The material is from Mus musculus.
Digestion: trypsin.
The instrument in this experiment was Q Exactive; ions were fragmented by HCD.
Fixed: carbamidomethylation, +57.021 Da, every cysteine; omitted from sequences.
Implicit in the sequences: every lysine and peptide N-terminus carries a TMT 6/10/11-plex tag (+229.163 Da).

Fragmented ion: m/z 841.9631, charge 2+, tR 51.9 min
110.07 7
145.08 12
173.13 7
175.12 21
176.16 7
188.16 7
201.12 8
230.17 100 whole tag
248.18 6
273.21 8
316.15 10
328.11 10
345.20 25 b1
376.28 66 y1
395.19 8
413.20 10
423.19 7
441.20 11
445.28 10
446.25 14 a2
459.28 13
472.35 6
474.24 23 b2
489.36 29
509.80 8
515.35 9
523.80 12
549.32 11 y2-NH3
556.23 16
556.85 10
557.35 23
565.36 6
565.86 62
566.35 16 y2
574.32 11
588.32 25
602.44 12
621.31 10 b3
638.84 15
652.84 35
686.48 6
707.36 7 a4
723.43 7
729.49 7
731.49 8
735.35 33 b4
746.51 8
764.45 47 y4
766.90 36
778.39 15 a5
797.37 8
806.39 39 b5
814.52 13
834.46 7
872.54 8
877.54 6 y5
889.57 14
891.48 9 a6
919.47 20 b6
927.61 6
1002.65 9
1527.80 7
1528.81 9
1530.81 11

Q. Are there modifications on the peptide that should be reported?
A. Yes, oxidation to kynurenine on W9.

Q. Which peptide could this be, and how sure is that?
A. {"DEFNALPTW[+3.9949]K": 0.90}

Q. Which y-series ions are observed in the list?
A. y1, y2, y4 and y5.